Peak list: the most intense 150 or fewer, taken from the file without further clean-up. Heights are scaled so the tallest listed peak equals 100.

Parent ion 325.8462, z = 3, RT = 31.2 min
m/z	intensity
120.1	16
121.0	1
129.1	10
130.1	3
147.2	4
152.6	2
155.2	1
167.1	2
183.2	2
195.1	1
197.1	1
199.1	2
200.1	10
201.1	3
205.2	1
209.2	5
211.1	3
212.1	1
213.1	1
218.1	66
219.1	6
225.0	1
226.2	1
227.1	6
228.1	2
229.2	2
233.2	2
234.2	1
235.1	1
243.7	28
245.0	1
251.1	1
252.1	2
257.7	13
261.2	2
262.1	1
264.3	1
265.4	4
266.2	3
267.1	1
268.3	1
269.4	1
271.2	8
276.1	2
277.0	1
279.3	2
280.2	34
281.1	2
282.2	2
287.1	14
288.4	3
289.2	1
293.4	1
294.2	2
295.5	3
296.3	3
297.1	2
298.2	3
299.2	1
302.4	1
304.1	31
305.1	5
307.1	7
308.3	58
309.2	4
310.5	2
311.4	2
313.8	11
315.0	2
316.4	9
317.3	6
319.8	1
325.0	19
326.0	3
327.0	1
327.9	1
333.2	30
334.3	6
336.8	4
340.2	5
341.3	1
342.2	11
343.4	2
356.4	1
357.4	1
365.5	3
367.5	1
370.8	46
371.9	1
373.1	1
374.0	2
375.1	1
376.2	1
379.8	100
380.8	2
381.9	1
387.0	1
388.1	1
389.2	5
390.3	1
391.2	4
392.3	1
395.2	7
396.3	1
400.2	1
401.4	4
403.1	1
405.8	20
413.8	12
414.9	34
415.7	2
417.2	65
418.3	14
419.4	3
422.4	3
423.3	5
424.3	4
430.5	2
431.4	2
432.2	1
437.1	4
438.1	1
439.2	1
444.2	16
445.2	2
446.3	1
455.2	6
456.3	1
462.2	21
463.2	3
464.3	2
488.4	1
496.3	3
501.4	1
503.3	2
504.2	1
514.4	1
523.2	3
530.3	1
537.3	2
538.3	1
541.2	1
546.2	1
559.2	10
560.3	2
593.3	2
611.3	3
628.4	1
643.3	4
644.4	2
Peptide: FRLPEDAK (confidence 99%)
Bond coverage: 7 of 7
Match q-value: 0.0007
Precursor neutral mass: 974.517 Da
Peaks accounted for:
120.1 → imm F
129.1 → y1-H2O
147.2 → y1
200.1 → y2-H2O
218.1 → y2
257.7 → b4^2
276.1 → a2
280.2 → y5^2
287.1 → b2-NH3
304.1 → b2
333.2 → y3
370.8 → b6-H2O^2
379.8 → b6^2
389.2 → a3
405.8 → y7-H2O^2
414.9 → y7^2
417.2 → b3
418.3 → b3+i
444.2 → y4-H2O
462.2 → y4
463.2 → y4+i
559.2 → y5
560.3 → y5+i
643.3 → b5
644.4 → b5+i

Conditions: Digestion protease: trypsin. The measurements used LTQ Orbitrap Velos as the mass spectrometer and CID for fragmentation. Fragment tolerance: 0.5 m/z.